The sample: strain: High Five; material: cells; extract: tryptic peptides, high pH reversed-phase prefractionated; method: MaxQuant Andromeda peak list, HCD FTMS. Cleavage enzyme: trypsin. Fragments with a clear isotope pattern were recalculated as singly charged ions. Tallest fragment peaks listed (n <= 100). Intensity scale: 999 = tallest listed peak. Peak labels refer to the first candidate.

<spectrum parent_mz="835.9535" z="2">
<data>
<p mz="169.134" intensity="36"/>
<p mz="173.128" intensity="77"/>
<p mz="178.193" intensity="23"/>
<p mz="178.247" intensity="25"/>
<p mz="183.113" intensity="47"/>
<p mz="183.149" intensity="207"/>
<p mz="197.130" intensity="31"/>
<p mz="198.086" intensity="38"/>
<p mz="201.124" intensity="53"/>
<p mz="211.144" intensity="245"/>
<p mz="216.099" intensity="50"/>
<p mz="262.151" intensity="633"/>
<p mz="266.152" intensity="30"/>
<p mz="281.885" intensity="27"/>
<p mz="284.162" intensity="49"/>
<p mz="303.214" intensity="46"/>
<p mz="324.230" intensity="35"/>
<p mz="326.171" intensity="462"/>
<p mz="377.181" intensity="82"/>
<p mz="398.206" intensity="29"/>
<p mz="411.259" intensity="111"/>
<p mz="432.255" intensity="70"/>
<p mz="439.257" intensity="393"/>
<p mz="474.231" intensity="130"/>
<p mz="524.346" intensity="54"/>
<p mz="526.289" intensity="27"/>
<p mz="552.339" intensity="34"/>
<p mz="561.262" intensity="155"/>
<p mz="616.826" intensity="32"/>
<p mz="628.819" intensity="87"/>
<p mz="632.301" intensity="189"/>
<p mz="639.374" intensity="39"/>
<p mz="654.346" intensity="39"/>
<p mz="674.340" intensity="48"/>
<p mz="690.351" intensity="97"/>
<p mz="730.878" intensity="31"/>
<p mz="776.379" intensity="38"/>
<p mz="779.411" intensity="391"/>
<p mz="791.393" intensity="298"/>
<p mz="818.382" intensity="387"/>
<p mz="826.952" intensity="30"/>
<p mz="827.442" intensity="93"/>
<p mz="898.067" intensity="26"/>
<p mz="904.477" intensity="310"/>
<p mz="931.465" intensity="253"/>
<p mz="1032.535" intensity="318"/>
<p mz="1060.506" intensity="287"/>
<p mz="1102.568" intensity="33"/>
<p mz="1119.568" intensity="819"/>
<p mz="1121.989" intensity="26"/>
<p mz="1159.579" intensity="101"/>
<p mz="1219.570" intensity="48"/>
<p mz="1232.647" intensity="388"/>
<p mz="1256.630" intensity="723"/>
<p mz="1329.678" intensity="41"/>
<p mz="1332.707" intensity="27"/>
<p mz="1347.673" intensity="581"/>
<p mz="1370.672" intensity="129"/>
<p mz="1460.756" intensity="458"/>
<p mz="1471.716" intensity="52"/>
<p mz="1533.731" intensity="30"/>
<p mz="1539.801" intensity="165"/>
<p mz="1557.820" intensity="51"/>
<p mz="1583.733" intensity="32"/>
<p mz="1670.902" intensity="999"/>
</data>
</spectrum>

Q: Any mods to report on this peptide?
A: Nope.

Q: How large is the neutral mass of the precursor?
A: Taking the proton mass 1.00728 off the m/z and then multiplying by 2 gives 1669.892 Da.

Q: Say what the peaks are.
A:
303.214 y2
432.255 y3
690.351 y5
791.393 y6
904.477 y7
1032.535 y8
1119.568 y9
1232.647 y10
616.826 y10++
1347.673 y11
674.340 y11++
1460.756 y12
730.878 y12++
1557.820 y13
779.411 y13++
211.144 b2
324.230 b3
439.257 b4
552.339 b5
639.374 b6
1329.678 y11-H2O
1539.801 y13-H2O
183.149 a2
411.259 a4
524.346 a5
826.952 parent-H2O++
827.442 parent-NH3++
1670.902 parent
173.128 int. LS-CO
183.113 int. LS-H2O
198.086 int. SQ-H2O
201.124 int. LS
216.099 int. SQ
326.171 int. PLD
526.289 int. PLDLS
654.346 int. PLDLSQ

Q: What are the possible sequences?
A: LPLDLSQLTEEERK 99%

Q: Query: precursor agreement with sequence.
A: From the calculated m/z, 835.9516, an error of +2.3 ppm follows.